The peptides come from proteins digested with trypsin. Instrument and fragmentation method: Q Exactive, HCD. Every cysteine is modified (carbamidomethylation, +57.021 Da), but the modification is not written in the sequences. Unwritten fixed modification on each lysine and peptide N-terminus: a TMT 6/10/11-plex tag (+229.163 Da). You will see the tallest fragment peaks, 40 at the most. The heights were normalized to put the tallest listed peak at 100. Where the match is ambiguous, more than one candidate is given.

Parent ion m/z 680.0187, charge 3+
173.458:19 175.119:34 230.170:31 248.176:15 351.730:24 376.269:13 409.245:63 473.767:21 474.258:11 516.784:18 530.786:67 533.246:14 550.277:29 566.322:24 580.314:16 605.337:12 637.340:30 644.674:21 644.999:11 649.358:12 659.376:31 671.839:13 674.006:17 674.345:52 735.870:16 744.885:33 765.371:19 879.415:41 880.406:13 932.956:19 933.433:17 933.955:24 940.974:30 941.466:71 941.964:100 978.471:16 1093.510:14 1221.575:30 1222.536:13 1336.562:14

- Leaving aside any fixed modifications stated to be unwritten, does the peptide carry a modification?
  None.

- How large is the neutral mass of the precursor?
  Computed: 2037.034 Da. Method: (m/z − 1.00728) × 3.

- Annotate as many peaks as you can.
  y1 = 175.119; whole tag = 230.170; b2²⁺ = 351.730; b3²⁺ = 409.245; b4²⁺ = 473.767; b5²⁺ = 530.786; y4-NH3 = 533.246; y4 = 550.277; b6²⁺ = 580.314; b7²⁺ = 637.340; precursor-H2O³⁺ = 674.006; precursor-NH3³⁺ = 674.345; b9-H2O²⁺ = 735.870; b9²⁺ = 744.885; y6 = 765.371; y7 = 879.415; y8 = 978.471; y10 = 1221.575

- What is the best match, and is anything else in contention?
  #1 KDDENVNSQPFMR (99%)

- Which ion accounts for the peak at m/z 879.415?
  You are looking at y7 at m/z 879.415, which corresponds to the last 7 residues (NSQPFMR), charge 1+.

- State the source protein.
  Ribulose bisphosphate carboxylase large chain (rbcL, O03042), residues 201 to 213 (shared; other genes: 3).

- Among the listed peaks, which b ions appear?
  b2, b3, b4, b5, b6, b7 and b9.